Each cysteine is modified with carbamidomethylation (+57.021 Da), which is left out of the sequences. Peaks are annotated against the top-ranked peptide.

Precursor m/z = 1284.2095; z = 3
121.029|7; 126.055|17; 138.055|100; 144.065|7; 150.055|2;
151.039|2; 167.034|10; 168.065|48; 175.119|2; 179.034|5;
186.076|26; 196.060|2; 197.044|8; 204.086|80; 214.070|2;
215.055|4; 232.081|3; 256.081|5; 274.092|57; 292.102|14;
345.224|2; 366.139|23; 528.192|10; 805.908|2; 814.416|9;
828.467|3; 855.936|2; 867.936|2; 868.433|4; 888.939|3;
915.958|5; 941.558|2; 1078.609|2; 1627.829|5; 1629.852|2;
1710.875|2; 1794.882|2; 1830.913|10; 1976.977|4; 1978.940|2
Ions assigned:
138.055	HexNAc fragment
144.065	HexNAc fragment
168.065	HexNAc-2H2O
175.119	y1
186.076	HexNAc-H2O
204.086	HexNAc
274.092	NeuAc-H2O
292.102	NeuAc
345.224	y3
366.139	HexHexNAc
528.192	Hex2HexNAc
814.416	Y0²⁺
828.467	y7
915.958	Y1²⁺
941.558	y8
1078.609	y9
1627.829	Y0
1830.913	Y1
1976.977	Y1+Fuc
Interpretation: N(HexNAc4Hex6Fuc1NeuAc1)SSNFHLNQLQGLR with an M+1 precursor
Match confidence: high
Other contenders: none close
Monoisotopic mass: 3848.6104 Da | Share of listed intensity explained: 83% | Bond coverage: 5 of 13 | Protein's organism: Mus musculus

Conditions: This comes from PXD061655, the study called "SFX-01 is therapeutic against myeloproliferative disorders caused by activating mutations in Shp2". Sample source (organism): Mus musculus. Sample details: material: CD11b+ myeloid bone marrow cells; genotype: Ptpn11 D61G heterozygous; time: 2 h; medium: serum-free medium; extract: TiO2-enriched phosphopeptides. Protein cleavage by trypsin. Which instrument? Q Exactive.